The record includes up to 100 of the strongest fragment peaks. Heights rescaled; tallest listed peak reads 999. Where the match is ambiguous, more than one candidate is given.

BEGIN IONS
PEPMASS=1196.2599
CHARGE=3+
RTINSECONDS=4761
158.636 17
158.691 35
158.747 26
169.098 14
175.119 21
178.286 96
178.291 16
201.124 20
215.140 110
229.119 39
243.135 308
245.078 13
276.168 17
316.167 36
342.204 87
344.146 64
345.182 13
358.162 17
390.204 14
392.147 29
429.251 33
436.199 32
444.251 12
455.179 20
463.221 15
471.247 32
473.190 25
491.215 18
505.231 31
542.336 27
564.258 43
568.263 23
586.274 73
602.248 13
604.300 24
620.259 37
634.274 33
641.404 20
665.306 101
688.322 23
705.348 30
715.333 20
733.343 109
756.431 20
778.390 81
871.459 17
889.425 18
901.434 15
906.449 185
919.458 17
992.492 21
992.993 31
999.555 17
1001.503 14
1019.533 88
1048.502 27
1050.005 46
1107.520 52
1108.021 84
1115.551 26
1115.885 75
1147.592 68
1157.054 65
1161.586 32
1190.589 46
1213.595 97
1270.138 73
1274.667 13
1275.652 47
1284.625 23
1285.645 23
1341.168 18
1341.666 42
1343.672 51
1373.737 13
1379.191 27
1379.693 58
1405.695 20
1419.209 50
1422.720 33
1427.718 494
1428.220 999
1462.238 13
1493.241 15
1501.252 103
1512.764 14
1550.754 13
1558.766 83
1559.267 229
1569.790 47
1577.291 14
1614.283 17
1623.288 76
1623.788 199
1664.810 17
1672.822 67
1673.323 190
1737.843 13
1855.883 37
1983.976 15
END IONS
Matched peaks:
175.12  y1 +R
276.17  y2 +T
436.20  y3 +C[+57.0215]
564.26  y4 +Q
665.31  y5 +T
778.39  y6 +L
906.45  y7 +Q
1019.53  y8 +I
1147.59  y9 +Q
1275.65  y10 +Q
1422.72  y11 +F
1569.79  y12 +F
1855.88  y15 +GND
1983.98  y16 +K
992.49  y16²⁺
1050.01  y17²⁺ +D
1107.52  y18²⁺ +D
1157.05  y19²⁺ +V
1213.60  y20²⁺ +L
1270.14  y21²⁺ +I
1343.67  y22²⁺ +F
1379.19  y23²⁺ +A
1427.72  y24²⁺ +P
1501.25  y25²⁺ +F
1558.77  y26²⁺ +D
1623.29  y27²⁺ +E
1672.82  y28²⁺ +V
1115.55  y28³⁺
243.14  b2 +IE
342.20  b3 +V
471.25  b4 +E
586.27  b5 +D
733.34  b6 +F
901.43  b8 +PA
1048.50  b9 +F
1161.59  b10 +I
1274.67  b11 +L
1373.74  b12 +V
1284.63  b22²⁺
1341.17  b23²⁺ +I
889.43  y7-NH3
1405.70  y11-NH3
1419.21  y24-NH3²⁺
1614.28  y27-H2O²⁺
568.26  b5-H2O
715.33  b6-H2O
215.14  a2
705.35  a6
1190.59  parent-NH3³⁺
169.10  internal PA
201.12  internal EV-CO
229.12  internal EV
245.08  internal ED
316.17  internal FPA
344.15  internal VED
358.16  internal EVE
392.15  internal EDF
429.25  internal PAFI
473.19  internal EVED
491.22  internal VEDF
542.34  internal PAFIL
641.40  internal PAFILV
992.99  y16²⁺ iso1
1108.02  y18²⁺ iso1
1115.89  y28³⁺ iso1
1341.67  b23²⁺ iso1
1379.69  y23²⁺ iso1
1428.22  y24²⁺ iso1
1559.27  y26²⁺ iso1
1623.79  y27²⁺ iso1
1673.32  y28²⁺ iso1
Proposed sequence: IEVEDFPAFILVDDKGNDFFQQIQLTQC[+57.0215]TR
Confidence: 99%
Modifications: carbamidomethylation on C28
Formula: C161H244N40O51S
Calculated mass: 3585.7450 Da
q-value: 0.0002
Source protein: Fumarate hydratase class I, aerobic (fumA, Q8X4P8)
Position in protein: 516-545
Taxon: Escherichia coli

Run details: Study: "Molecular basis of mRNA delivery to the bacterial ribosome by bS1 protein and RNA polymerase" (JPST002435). Sample species: Escherichia coli. Experimental condition: fraction: peptide SEC fraction 6. Protease: trypsin. The spectra come from Orbitrap Fusion Lumos, and fragmentation was by HCD.